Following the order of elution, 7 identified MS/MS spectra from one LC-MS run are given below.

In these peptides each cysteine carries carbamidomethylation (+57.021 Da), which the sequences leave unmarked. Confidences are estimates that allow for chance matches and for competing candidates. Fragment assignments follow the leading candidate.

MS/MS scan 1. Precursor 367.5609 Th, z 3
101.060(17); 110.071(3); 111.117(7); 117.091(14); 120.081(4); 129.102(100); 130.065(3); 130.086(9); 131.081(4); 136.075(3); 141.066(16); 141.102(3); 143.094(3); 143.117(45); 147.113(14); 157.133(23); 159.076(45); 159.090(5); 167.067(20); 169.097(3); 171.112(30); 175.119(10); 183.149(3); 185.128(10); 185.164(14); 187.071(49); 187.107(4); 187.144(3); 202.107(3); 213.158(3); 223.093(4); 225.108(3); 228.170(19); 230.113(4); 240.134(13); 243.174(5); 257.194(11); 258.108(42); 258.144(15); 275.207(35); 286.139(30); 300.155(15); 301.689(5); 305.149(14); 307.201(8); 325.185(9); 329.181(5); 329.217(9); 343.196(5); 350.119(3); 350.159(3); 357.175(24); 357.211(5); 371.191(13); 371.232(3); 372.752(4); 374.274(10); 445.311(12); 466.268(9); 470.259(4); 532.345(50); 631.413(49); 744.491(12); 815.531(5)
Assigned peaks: 147.113 y1, 275.207 y2, 374.274 y3, 445.311 y4, 532.345 y5, 631.413 y6, 744.491 y7, 372.752 y7²⁺, 815.531 y8, 171.112 b2, 286.139 b3, 357.175 b4, 470.259 b5, 129.102 y1-H2O, 130.086 y1-NH3, 257.194 y2-H2O, 307.201 y6-H2O²⁺, 143.117 a2, 258.144 a3, 329.181 a4, 258.108 int ADA, 300.155 int DAI, 357.211 int VSAV, 371.191 int ADAI
Assignment: VADAIVSAVKK (confidence 99%)
Formula: C49H89N13O15
Mass error: +0.7 ppm
Share of listed intensity explained: 59%

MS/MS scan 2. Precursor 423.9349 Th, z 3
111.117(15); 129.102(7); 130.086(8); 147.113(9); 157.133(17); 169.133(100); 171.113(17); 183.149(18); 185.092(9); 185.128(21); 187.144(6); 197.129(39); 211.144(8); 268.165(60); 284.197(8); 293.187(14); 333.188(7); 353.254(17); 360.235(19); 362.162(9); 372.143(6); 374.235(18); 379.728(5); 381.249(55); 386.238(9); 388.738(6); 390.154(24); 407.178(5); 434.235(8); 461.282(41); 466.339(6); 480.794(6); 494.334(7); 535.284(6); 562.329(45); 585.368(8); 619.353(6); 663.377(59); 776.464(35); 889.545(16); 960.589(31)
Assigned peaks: 147.113 y1, 360.235 y3, 461.282 y4, 562.329 y5, 663.377 y6, 776.464 y7, 388.738 y7²⁺, 889.545 y8, 960.589 y9, 480.794 y9²⁺, 386.238 y11³⁺, 211.144 b2, 381.249 b4, 494.334 b5, 129.102 y1-H2O, 130.086 y1-NH3, 379.728 y7-H2O²⁺, 183.149 a2, 353.254 a4, 466.339 a5, 157.133 int AL-CO, 169.133 int PV-CO, 171.113 int VA, 185.128 int AL, 197.129 int PV, 268.165 int PVA, 284.197 int VAL
Assignment: IPVALLTTTGRK (confidence 99%)
Formula: C57H104N16O16
Mass error: +1.0 ppm
Share of listed intensity explained: 83%

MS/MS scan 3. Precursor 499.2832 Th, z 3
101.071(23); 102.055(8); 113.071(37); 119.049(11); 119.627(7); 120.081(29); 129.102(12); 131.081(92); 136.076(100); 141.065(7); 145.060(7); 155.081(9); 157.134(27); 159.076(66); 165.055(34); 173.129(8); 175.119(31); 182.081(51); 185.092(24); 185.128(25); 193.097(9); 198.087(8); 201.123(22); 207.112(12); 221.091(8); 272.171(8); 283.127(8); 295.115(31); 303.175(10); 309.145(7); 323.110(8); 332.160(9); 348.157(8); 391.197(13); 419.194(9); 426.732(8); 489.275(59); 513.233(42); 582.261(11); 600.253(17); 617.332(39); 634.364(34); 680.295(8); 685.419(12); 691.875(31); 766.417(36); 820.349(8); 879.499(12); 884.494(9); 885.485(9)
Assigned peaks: 175.119 y1, 303.175 y2, 489.275 y4, 617.332 y5, 884.494 y8, 634.364 y11²⁺, 691.875 y12²⁺, 766.417 b7, 879.499 b8, 201.123 a2, 101.071 immonium Q
Assignment: LDNRLPGLQSVQR (confidence 99%)
Formula: C63H110N22O20
Mass error: +0.7 ppm
Share of listed intensity explained: 27%

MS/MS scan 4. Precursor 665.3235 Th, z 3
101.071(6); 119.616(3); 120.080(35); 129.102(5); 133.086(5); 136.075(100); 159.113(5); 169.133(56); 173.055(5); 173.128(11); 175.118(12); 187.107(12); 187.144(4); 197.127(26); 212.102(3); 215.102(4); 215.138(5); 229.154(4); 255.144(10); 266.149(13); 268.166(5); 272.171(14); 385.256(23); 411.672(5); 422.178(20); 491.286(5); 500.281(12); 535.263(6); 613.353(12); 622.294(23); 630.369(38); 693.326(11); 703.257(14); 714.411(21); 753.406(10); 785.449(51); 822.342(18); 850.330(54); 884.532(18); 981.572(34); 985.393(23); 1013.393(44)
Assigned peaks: 175.118 y1, 272.171 y2, 385.256 y3, 500.281 y4, 714.411 y6, 785.449 y7, 981.572 y9, 491.286 y9²⁺, 173.055 b2, 703.257 b7, 850.330 b8, 1013.393 b9, 255.144 y2-NH3, 985.393 a9, 169.133 int PV-CO, 187.144 int TL-CO, 197.127 int PV, 215.138 int TL, 268.166 int PVA, 120.080 immonium F, 136.075 immonium Y
Assignment: DGRDDSGFYPVATLDIPR (confidence 99%)
Formula: C87H132N24O30
Mass error: -2.7 ppm
Share of listed intensity explained: 71%

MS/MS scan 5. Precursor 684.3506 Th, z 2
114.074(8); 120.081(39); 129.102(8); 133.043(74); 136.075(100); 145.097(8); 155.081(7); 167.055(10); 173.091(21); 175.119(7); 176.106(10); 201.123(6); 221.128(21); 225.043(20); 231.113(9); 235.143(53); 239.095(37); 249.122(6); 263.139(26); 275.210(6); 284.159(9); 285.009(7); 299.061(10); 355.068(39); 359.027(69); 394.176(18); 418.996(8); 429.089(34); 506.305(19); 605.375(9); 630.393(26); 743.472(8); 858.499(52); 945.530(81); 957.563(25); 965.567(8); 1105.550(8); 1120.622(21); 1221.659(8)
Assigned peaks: 175.119 y1, 506.305 y4, 605.375 y5, 945.530 y8, 1105.550 y9, 263.139 b2, 235.143 a2, 120.081 immonium F, 133.043 immonium C(cam), 136.075 immonium Y
Assignment: VYCPGWVALFR (confidence 99%)
Formula: C66H94N16O14S
Mass error: +0.8 ppm
Share of listed intensity explained: 44%

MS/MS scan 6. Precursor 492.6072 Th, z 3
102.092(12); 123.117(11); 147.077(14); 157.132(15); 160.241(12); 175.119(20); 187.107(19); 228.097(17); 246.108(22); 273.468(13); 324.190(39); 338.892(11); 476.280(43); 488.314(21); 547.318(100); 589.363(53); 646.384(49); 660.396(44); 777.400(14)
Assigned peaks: 175.119 y1, 476.280 y4, 547.318 y5, 646.384 y6, 246.108 b3, 228.097 b3-H2O, 147.077 a2, 187.107 int SV
Assignment: SSAISVADVVASLTR (confidence 90%)
Formula: C62H110N18O23
Mass error: +0.4 ppm
Share of listed intensity explained: 54%

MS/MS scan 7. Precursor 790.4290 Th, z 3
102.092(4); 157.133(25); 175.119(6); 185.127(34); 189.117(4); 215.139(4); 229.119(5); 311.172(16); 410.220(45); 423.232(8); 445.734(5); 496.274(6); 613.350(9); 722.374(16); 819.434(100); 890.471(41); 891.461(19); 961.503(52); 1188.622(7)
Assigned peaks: 175.119 y1, 423.232 y3, 722.374 y6, 819.434 y7, 410.220 y7²⁺, 890.471 y8, 445.734 y8²⁺, 961.503 y9, 1188.622 y11, 185.127 b2, 613.350 b6, 496.274 b5-H2O, 157.133 a2, 215.139 int LT, 229.119 int LD
Assignment: ALLDTVIDSGPVNLAAPGELTFR (confidence 90%)
Formula: C106H173N27O34
Mass error: +0.6 ppm
Share of listed intensity explained: 89%

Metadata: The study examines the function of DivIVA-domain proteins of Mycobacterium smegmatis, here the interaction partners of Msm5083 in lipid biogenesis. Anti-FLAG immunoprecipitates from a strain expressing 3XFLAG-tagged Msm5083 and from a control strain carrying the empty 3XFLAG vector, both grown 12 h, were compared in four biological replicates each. Experimental condition: organism: Mycobacterium smegmatis; material: cell lysate immunoprecipitate; treatment: anti-FLAG pull-down; time: 12 h growth. Digest: trypsin. Measured on orbitrap (HCD).